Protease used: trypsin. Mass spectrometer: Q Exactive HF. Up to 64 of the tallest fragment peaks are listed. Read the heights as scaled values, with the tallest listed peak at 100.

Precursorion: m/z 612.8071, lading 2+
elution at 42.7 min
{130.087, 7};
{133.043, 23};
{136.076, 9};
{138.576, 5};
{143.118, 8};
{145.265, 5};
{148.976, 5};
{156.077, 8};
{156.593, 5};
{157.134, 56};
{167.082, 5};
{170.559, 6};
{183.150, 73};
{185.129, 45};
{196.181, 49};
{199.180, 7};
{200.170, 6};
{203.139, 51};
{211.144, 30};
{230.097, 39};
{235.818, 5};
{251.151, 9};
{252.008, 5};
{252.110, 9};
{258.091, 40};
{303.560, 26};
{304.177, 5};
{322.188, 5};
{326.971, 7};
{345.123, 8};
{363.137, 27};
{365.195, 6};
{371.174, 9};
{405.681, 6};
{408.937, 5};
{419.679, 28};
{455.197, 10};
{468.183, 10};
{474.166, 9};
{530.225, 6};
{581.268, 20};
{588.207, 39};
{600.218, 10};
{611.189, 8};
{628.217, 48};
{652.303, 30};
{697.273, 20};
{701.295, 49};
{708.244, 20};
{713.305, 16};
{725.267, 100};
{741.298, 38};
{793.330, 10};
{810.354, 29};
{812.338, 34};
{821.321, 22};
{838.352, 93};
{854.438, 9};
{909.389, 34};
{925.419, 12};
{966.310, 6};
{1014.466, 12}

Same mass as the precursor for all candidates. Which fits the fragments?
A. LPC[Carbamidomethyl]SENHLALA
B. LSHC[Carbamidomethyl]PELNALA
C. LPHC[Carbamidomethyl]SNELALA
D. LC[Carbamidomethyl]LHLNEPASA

Chosen: A (LPC[Carbamidomethyl]SENHLALA).

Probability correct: 95%
What each peak is: {"Imm-C(cam)": 133.043, "a2": 183.150, "y2-H2O": 185.129, "y2": 203.139, "b2": 211.144, "int. HLA": 322.188, "int. PC[Carbamidomethyl]S": 345.123, "int. NHL": 365.195, "b3": 371.174, "b7++": 419.679, "int. SENH": 468.183, "int. PC[Carbamidomethyl]SE": 474.166, "int. PC[Carbamidomethyl]SEN": 588.207, "b6": 701.295, "int. PC[Carbamidomethyl]SENH": 725.267, "a7": 810.354, "b7-NH3": 821.321, "b7": 838.352, "y8": 854.438, "y9": 1014.466}